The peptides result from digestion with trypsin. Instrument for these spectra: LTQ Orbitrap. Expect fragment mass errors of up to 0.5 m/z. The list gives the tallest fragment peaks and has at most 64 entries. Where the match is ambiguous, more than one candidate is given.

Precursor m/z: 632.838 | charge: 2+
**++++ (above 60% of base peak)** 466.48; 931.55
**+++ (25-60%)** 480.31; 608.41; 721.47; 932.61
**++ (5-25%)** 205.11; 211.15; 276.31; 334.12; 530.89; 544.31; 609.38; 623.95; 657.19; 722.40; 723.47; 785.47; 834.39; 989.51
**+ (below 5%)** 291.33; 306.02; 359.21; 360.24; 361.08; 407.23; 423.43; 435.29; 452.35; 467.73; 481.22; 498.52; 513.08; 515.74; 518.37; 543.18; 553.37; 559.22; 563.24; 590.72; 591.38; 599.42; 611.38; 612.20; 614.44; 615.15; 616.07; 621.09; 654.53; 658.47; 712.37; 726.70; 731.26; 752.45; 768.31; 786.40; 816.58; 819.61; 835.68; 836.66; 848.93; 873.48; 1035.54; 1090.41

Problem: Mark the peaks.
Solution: 276.31 y2 +TR; 480.31 y4 +GF; 608.41 y5 +Q; 721.47 y6 +I; 834.39 y7 +L; 931.55 y8 +P; 466.48 y8++; 530.89 y9++ +E; 205.11 b2 +FG; 334.12 b3 +E; 544.31 b5 +PL; 785.47 b7 +IQ; 989.51 b9 +GF; 591.38 y5-NH3; 623.95 parent-H2O++; 481.22 y4 iso1; 609.38 y5 iso1; 722.40 y6 iso1; 786.40 b7 iso1; 932.61 y8 iso1

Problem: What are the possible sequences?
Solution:
#1 FGEPLIQGFTR [0.99]

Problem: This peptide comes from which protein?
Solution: phosphoribosylformylglycinamidine synthase (B1099D03.28, Q5N8R3), residues 492 to 502 (shared; other genes: 1).

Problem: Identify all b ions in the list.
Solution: b2, b3, b5, b7 and b9.

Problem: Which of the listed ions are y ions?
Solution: y2, y4, y5, y6, y7, y8 and y9.

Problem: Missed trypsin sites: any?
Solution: No, none.